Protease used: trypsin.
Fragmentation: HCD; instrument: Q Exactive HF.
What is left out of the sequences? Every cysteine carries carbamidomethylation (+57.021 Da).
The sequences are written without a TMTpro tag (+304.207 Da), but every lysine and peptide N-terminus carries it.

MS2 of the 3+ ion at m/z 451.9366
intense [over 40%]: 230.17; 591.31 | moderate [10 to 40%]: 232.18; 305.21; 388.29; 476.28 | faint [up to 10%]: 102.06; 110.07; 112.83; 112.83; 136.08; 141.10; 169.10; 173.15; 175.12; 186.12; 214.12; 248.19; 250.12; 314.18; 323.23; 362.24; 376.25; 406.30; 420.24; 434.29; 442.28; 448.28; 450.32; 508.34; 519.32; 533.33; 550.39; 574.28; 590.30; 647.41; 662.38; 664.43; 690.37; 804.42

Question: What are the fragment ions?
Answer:
* 550.39 = y2+
* 664.43 = y3+
* 362.24 = b1+
* 476.28 = b2+
* 591.31 = b3+
* 690.37 = b4+
* 804.42 = b5+
* 434.29 = y1-NH3+
* 647.41 = y3-NH3+
* 574.28 = b3-NH3+
* 448.28 = a2+
* 662.38 = a4+
* 186.12 = internal VN-CO
* 214.12 = internal VN
* 305.21 = tag ion

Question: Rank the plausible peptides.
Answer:
#1 GNDVNVK (confidence 0.99)

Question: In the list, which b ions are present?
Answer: b1, b2, b3, b4 and b5.

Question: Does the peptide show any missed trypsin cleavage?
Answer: It has none.

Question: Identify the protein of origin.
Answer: 14-3-3-like protein GF14 mu (GRF9, Q96299), residues 77 to 83 (shared; other genes: 2).